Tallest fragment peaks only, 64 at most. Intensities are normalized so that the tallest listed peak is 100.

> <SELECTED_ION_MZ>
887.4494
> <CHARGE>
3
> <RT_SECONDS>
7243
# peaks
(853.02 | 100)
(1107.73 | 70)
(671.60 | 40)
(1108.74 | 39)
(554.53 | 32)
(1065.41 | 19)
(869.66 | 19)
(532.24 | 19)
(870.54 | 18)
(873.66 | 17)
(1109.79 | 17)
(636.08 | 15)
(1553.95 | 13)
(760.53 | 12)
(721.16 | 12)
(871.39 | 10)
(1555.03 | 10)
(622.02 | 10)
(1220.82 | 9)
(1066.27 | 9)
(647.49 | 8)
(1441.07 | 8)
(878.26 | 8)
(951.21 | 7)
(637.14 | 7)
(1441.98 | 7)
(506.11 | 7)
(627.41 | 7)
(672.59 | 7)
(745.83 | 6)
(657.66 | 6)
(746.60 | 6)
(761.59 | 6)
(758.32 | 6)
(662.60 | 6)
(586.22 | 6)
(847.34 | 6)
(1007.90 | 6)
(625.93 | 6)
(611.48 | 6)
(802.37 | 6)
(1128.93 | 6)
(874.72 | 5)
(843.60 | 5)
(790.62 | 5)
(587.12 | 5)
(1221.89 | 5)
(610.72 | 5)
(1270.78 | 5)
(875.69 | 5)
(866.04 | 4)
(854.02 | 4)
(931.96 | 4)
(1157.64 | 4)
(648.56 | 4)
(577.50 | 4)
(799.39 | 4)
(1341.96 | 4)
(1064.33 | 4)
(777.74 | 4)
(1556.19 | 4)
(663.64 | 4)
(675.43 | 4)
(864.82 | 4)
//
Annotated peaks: 554.53 y11 2+, 636.08 b10 2+, 647.49 y7, 648.56 y7 isotope, 671.60 b11 2+, 721.16 b12 2+, 745.83 y15 2+, 760.53 y8, 761.59 y8 isotope, 777.74 b13 2+, 799.39 b6, 873.66 y9, 874.72 y9 isotope, 951.21 b16 2+, 1007.90 b17 2+, 1064.33 y20 2+, 1065.41 b18 2+, 1107.73 y11, 1108.74 y11 isotope, 1128.93 y21 2+, 1220.82 y12, 1221.89 y12 isotope, 1270.78 b10, 1553.95 b13, 1555.03 b13 isotope
Ranked matches:
  TC(pam)EEHQLC(cam)VVAVLPHILDTGAAGR, 70%
Precursor neutral mass: 2659.326 Da

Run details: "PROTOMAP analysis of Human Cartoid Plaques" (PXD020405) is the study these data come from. Species sampled: Homo sapiens. Sample details: material: carotid atherosclerotic plaque tissue; clinical group: carotid atherosclerosis; method: SDS-PAGE in-gel tryptic digest, label-free LC-MS/MS; fraction: gel band 11. Proteins were cut into peptides with trypsin. Method used for fragmentation: CID. Fragments were measured at unit resolution, so match them within 0.5 m/z.